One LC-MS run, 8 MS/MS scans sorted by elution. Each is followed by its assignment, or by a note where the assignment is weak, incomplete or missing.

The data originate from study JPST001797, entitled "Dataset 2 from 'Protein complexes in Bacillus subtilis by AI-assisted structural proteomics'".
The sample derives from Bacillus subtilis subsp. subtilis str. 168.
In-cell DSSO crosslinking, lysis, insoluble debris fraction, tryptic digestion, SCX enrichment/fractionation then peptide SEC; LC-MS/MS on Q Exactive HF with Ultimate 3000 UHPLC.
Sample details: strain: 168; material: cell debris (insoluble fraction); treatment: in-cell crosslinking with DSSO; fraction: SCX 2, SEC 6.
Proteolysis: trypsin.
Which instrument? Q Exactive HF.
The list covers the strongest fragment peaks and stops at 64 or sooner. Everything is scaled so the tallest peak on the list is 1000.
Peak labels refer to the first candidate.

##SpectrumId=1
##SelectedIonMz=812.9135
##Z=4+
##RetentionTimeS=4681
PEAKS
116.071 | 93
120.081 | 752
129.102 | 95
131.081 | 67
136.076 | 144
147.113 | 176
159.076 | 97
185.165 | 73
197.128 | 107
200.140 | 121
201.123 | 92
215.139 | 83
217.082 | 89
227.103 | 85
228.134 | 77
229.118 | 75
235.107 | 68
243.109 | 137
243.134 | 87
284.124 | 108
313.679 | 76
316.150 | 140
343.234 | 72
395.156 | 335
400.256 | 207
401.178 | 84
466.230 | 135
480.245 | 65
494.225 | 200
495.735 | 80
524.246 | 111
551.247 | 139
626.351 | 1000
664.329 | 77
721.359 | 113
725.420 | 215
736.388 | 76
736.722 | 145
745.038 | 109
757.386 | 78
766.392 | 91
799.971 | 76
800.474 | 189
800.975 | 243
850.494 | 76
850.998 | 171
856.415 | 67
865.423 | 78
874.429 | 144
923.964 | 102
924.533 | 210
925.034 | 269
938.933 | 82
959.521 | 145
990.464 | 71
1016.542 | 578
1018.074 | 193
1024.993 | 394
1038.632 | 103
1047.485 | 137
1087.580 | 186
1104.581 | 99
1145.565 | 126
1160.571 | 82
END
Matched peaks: 120.081 -> imm(F), 129.102 -> y1-H2O, 147.113 -> y1, 197.128 -> internal VP, 201.123 -> internal LS, 215.139 -> internal LE-CO, 217.082 -> internal SE, 227.103 -> b2, 229.118 -> internal EV, 235.107 -> internal FS, 243.134 -> internal LE, 284.124 -> internal PAD, 313.679 -> y6^2, 316.150 -> internal SEV, 343.234 -> y3, 395.156 -> b4-H2O, 400.256 -> y4, 480.245 -> internal PEGPV, 494.225 -> b5-H2O, 551.247 -> b6-H2O, 626.351 -> y6, 664.329 -> b7-H2O, 725.420 -> y7, 757.386 -> b14-H2O^2, 766.392 -> b14^2, 865.423 -> b16-H2O^2, 874.429 -> b16^2, 923.964 -> b17^2, 959.521 -> y9, 1016.542 -> y10, 1024.993 -> b19^2, 1087.580 -> y11, 1145.565 -> b22^2
First choice: EPADVGLLETHQQLSEVSDLAGFSVPEGPVK
Chance of being right: 0.90
Mass error: +0.0 ppm; Matched intensity: 63%

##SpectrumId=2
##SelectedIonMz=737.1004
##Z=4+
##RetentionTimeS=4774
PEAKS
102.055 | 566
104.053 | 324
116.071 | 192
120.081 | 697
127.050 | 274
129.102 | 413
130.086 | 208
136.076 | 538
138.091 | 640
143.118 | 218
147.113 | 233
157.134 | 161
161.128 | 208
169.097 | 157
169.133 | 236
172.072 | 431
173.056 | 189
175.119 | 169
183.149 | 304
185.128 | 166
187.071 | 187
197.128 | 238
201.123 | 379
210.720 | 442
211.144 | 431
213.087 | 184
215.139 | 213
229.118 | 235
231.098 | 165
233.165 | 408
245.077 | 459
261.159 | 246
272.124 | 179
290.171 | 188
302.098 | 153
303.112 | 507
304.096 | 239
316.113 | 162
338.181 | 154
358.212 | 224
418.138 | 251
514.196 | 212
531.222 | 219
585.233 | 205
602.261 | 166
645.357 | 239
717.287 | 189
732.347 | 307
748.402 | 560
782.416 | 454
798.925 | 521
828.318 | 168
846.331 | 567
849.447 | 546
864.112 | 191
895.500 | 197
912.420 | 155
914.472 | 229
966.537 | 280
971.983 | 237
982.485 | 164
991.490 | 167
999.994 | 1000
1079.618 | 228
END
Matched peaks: 102.055 -> imm(E), 104.053 -> imm(M), 129.102 -> y1-H2O, 130.086 -> y1-NH3, 147.113 -> y1, 172.072 -> b2, 303.112 -> b3, 418.138 -> b4, 514.196 -> b5-NH3, 531.222 -> b5, 585.233 -> b6-NH3, 602.261 -> b6, 717.287 -> b7, 828.318 -> b8-H2O, 846.331 -> b8
First choice: NGMDLADEVGDETTGDM[+15.9949]LLAIHQNIEK
Chance of being right: 0.90
Mass error: +10.0 ppm; Matched intensity: 24%

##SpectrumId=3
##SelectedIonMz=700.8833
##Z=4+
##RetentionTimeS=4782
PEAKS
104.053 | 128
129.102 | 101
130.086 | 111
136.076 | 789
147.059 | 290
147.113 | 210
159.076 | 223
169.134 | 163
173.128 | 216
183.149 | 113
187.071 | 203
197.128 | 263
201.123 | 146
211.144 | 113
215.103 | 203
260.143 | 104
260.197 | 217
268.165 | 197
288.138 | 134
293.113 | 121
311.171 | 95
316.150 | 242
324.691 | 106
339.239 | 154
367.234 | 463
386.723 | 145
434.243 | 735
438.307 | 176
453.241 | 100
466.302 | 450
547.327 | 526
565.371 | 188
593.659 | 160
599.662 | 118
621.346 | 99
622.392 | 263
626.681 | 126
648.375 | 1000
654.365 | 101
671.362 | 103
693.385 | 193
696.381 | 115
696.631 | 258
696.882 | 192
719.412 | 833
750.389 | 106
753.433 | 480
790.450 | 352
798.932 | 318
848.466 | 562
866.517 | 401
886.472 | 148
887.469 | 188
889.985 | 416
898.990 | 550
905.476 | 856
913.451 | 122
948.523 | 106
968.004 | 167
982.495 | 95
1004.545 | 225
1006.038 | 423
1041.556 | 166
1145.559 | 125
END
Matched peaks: 104.053 -> imm(M), 129.102 -> y1-H2O, 130.086 -> y1-NH3, 136.076 -> imm(Y), 147.113 -> y1, 159.076 -> internal DA-CO, 169.134 -> a2, 173.128 -> internal VT-CO, 183.149 -> internal PL-CO, 187.071 -> internal DA, 197.128 -> b2, 201.123 -> internal VT, 211.144 -> internal PL, 215.103 -> internal VD, 260.143 -> internal LC[+71.0371]-CO, 260.197 -> y2, 268.165 -> internal PLG, 288.138 -> internal LC[+71.0371], 293.113 -> internal YE, 311.171 -> internal PNV, 316.150 -> internal TVD, 324.691 -> y5^2, 339.239 -> a4, 367.234 -> b4, 386.723 -> y7-H2O^2, 434.243 -> y3, 438.307 -> a5, 453.241 -> y8^2, 466.302 -> b5, 547.327 -> y4, 565.371 -> b6, 622.392 -> b7, 648.375 -> y5, 693.385 -> b13^2, 696.381 -> p-H2O^4, 696.631 -> p-NH3^4, 696.882 -> p-NH3^4 13C, 719.412 -> y6, 753.433 -> b8, 790.450 -> y7, 798.932 -> b15^2, 848.466 -> b16^2, 866.517 -> b9, 886.472 -> y16^2, 887.469 -> y8-H2O, 889.985 -> b17-H2O^2, 898.990 -> b17^2, 905.476 -> y8, 948.523 -> b18^2, 968.004 -> y17^2, 1004.545 -> y9, 1006.038 -> b19^2, 1041.556 -> b20^2
First choice: VPLGVVGMIYEARPNVTVDAATLC[+71.0371]LK
Chance of being right: 0.55
Also possible: PVLGVVGMIYEARPNVTVDAATLC[+71.0371]LK [0.35]

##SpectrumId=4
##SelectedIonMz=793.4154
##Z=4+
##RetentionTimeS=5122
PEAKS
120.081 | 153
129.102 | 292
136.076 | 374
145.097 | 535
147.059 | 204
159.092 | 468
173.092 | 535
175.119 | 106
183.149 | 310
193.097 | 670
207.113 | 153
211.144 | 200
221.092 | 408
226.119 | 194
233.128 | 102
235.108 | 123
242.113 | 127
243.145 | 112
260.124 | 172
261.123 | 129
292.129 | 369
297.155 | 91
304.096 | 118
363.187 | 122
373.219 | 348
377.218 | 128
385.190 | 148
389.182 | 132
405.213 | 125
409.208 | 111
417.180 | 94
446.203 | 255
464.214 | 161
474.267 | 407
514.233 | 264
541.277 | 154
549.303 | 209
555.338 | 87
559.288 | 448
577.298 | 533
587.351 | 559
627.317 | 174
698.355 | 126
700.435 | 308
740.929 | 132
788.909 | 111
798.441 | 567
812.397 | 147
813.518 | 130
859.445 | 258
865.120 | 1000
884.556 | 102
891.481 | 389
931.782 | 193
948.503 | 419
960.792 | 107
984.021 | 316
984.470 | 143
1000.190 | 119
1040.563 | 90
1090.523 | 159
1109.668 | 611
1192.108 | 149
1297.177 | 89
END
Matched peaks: 120.081 -> imm(F), 145.097 -> a2, 159.092 -> imm(W), 173.092 -> b2, 175.119 -> y1, 183.149 -> internal IP-CO, 207.113 -> internal SF-CO, 211.144 -> internal IP, 226.119 -> internal PQ, 235.108 -> internal SF, 242.113 -> b3-H2O, 243.145 -> internal NK, 260.124 -> b3, 292.129 -> internal SFG, 297.155 -> internal PQA, 304.096 -> internal C[+71.0371]E, 373.219 -> y3, 385.190 -> internal PLC[+71.0371], 389.182 -> b4-H2O, 405.213 -> internal SFGI, 417.180 -> internal LC[+71.0371]E, 446.203 -> b5-H2O, 464.214 -> b5, 474.267 -> y4, 514.233 -> internal PLC[+71.0371]E, 549.303 -> a6, 555.338 -> y10^2, 559.288 -> b6-H2O, 577.298 -> b6, 587.351 -> y5, 627.317 -> internal PLC[+71.0371]EL, 698.355 -> internal PLC[+71.0371]ELA, 700.435 -> y6, 740.929 -> y13^2, 788.909 -> p-H2O^4, 798.441 -> y14^2, 813.518 -> y7, 884.556 -> y8, 891.481 -> y15^2, 1000.190 -> y26^3, 1090.523 -> b10, 1109.668 -> y10
First choice: TASFGIPLC[+71.0371]ELADWDENKPQALILTPTR
Chance of being right: 0.90

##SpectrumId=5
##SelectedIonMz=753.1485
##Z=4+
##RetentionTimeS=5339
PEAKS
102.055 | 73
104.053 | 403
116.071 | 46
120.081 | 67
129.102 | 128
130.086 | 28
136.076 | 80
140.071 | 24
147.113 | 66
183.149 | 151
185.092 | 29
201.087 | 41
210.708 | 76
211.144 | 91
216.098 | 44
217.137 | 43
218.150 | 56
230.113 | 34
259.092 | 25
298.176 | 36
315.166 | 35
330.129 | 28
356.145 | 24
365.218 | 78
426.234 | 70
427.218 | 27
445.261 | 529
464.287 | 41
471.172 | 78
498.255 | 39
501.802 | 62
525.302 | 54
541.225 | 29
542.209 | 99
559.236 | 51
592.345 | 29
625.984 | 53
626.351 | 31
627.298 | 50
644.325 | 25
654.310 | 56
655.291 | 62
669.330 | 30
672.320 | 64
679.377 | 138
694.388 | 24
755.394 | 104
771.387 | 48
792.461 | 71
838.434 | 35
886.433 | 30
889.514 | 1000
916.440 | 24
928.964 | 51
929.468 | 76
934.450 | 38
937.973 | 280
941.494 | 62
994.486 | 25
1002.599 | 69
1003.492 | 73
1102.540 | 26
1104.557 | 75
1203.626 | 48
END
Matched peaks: 102.055 -> imm(E), 104.053 -> imm(M), 120.081 -> imm(F), 129.102 -> y1-H2O, 130.086 -> y1-NH3, 136.076 -> imm(Y), 147.113 -> y1, 183.149 -> internal PL-CO, 201.087 -> internal AE, 211.144 -> internal PL, 216.098 -> internal SQ, 218.150 -> y2, 230.113 -> b2, 298.176 -> internal PLS, 315.166 -> internal SQV, 365.218 -> y3, 426.234 -> internal PLSQ, 427.218 -> internal PLTD, 445.261 -> y8^2, 464.287 -> y4, 498.255 -> internal PLTDA, 501.802 -> y9^2, 525.302 -> internal PLSQV, 592.345 -> y5, 627.298 -> internal PLTDAE, 679.377 -> y6, 792.461 -> y7, 889.514 -> y8, 1002.599 -> y9
First choice: QTEDAIVYSVKPLTDAEM[+15.9949]LPLSQVFAK
Chance of being right: 0.90
Mass error: +7.7 ppm; Matched intensity: 65%

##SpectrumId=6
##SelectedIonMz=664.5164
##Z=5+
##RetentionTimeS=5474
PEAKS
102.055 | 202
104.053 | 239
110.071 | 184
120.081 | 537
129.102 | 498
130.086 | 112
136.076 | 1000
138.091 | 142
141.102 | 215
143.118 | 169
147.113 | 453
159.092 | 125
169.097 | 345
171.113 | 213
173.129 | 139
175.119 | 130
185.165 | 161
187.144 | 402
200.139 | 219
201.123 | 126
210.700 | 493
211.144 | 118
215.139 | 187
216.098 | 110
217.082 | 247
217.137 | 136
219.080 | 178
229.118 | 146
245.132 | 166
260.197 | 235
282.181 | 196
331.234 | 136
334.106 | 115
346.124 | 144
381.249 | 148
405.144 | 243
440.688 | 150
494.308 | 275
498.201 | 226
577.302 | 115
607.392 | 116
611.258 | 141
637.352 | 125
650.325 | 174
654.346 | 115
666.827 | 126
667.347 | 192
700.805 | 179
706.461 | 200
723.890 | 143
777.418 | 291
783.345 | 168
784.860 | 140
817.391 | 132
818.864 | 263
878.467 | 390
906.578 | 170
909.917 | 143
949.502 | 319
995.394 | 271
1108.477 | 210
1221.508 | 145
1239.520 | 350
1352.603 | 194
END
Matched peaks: 102.055 -> imm(E), 104.053 -> imm(M), 129.102 -> y1-H2O, 130.086 -> y1-NH3, 136.076 -> imm(Y), 147.113 -> y1, 200.139 -> b2, 260.197 -> y2, 282.181 -> internal IPA, 331.234 -> y3, 334.106 -> internal SDM, 346.124 -> internal TDE, 381.249 -> internal PAIV, 405.144 -> internal SDMA, 440.688 -> b8^2, 498.201 -> b9^2, 577.302 -> y5, 611.258 -> b11-H2O^2, 777.418 -> y7, 784.860 -> y14-H2O^2, 817.391 -> b15^2, 878.467 -> y8, 949.502 -> y9, 995.394 -> b9, 1108.477 -> b10, 1221.508 -> b11-H2O, 1239.520 -> b11, 1352.603 -> b12
First choice: AKYEDGDTDLMIPAIVTDEEYATISDMAIK
Chance of being right: 0.90
Mass error: -3.5 ppm; Matched intensity: 50%

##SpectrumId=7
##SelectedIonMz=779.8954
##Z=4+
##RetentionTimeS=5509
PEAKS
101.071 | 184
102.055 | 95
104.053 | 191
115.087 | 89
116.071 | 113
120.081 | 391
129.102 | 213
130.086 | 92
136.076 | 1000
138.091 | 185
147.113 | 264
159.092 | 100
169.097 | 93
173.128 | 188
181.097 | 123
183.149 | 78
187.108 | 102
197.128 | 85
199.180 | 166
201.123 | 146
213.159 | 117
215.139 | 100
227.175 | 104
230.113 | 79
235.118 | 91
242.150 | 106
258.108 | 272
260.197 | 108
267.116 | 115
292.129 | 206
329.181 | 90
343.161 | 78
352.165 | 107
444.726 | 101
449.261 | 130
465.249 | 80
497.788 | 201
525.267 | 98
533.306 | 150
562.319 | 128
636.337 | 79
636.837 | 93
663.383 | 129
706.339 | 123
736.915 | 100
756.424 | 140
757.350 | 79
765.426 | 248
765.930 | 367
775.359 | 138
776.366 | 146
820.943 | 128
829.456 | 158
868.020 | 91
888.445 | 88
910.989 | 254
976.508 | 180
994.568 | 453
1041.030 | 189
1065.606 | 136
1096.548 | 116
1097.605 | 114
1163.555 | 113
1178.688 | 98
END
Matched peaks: 101.071 -> imm(Q), 102.055 -> a1, 104.053 -> imm(M), 120.081 -> imm(F), 129.102 -> y1-H2O, 130.086 -> y1-NH3, 136.076 -> imm(Y), 147.113 -> y1, 169.097 -> internal AP, 173.128 -> internal SL-CO, 187.108 -> internal VS, 201.123 -> internal SL, 230.113 -> a3, 235.118 -> internal PH, 242.150 -> internal LQ, 258.108 -> b3, 260.197 -> y2, 292.129 -> internal YQ, 329.181 -> internal SLQ, 352.165 -> internal GFF, 449.261 -> y8^2, 465.249 -> internal GFFL, 497.788 -> y9^2, 533.306 -> y10^2, 562.319 -> y5, 663.383 -> y12^2, 736.915 -> y13^2, 756.424 -> y14-H2O^2, 765.426 -> y14^2, 765.930 -> y14^2 13C, 820.943 -> y15-NH3^2, 829.456 -> y15^2, 910.989 -> y16^2, 994.568 -> y9, 1065.606 -> y10, 1178.688 -> y11
First choice: EAGASLYSLQEM[+15.9949]YQGFFLAPHVVSQSLK
Chance of being right: 0.90
Mass error: +6.4 ppm; Matched intensity: 68%

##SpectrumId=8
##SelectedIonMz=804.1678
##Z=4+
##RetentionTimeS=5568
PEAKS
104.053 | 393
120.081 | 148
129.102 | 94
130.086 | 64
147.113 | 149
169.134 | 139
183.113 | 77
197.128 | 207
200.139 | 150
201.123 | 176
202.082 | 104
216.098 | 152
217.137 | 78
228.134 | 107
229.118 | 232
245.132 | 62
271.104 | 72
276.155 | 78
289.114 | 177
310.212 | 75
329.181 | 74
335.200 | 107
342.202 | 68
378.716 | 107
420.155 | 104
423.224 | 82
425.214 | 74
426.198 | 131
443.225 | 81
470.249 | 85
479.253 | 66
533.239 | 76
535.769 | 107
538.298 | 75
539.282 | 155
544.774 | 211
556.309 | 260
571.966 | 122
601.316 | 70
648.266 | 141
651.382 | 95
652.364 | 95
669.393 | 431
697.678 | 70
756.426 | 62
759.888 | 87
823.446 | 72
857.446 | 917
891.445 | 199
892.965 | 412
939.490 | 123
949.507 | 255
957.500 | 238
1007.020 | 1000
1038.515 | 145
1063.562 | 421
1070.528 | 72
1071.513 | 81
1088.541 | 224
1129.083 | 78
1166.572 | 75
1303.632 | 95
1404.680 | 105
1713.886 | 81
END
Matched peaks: 104.053 -> imm(M), 120.081 -> imm(F), 129.102 -> y1-H2O, 130.086 -> y1-NH3, 147.113 -> y1, 169.134 -> internal PV-CO, 183.113 -> internal IS-H2O, 197.128 -> internal PV, 200.139 -> a2, 201.123 -> internal IS, 202.082 -> internal SN, 216.098 -> internal SQ, 217.137 -> internal MI-CO, 228.134 -> b2, 229.118 -> internal ID, 245.132 -> internal MI, 271.104 -> internal SSN-H2O, 276.155 -> y2, 289.114 -> internal SSN, 310.212 -> internal PVI, 329.181 -> internal SQL, 342.202 -> internal IDL, 420.155 -> internal SSNM, 423.224 -> y3, 425.214 -> b4-H2O, 426.198 -> b4-NH3, 443.225 -> b4, 538.298 -> b5-H2O, 539.282 -> b5-NH3, 556.309 -> b5, 571.966 -> y14^3, 651.382 -> b6-H2O, 652.364 -> b6-NH3, 669.393 -> b6, 756.426 -> b7, 857.446 -> y14^2, 891.445 -> y7, 892.965 -> y15^2, 939.490 -> b9-H2O, 949.507 -> y16^2, 957.500 -> b9, 1007.020 -> y17^2, 1038.515 -> y8, 1063.562 -> y18^2, 1070.528 -> b10-H2O, 1071.513 -> b10-NH3, 1088.541 -> b10, 1129.083 -> y19^2, 1166.572 -> y9, 1303.632 -> y10, 1404.680 -> y11, 1713.886 -> y14
First choice: QVSQLISSNMIDLAPVITHQFPLEEFEK
Chance of being right: 0.99
Mass error: -0.2 ppm; Matched intensity: 88%